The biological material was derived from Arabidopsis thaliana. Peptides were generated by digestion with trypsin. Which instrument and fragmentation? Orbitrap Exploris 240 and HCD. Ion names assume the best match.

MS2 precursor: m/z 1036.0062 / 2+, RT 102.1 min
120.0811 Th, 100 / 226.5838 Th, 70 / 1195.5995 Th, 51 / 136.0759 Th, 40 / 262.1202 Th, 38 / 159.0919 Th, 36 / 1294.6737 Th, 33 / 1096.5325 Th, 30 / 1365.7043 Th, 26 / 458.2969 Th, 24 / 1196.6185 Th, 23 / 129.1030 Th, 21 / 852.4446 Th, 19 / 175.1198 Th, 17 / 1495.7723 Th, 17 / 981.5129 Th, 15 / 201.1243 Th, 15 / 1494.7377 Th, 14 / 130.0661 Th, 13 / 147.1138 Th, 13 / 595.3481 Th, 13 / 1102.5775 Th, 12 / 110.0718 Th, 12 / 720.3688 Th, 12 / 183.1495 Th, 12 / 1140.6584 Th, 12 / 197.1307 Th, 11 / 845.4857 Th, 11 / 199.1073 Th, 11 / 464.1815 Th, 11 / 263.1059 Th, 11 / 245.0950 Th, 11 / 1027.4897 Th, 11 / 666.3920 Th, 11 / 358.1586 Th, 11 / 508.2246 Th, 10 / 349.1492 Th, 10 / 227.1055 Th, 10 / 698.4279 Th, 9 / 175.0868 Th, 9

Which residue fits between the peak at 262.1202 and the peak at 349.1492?
Taking the difference yields 87.0290, in agreement with serine (S), residue mass 87.0320.

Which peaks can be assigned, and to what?
- 120.0811: imm(F)
- 1195.5995: y_10
- 262.1202: b_2
- 159.0919: imm(W)
- 1294.6737: y_11
- 1096.5325: y_9
- 1365.7043: y_12
- 129.1030: y_1-H2O
- 852.4446: y_7
- 981.5129: y_8
- 201.1243: int SL
- 1494.7377: y_13
- 147.1138: y_1
- 595.3481: y_5
- 464.1815: b_4
- 245.0950: b_2-NH3
- 1027.4897: p-NH3(2+)
- 666.3920: y_6
- 349.1492: b_3

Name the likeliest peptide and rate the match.
FNSDLEAVVDEWATSLFK (prob. 99%)

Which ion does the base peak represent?
For m/z 120.0811, the assignment is imm(F): the immonium ion of phenylalanine.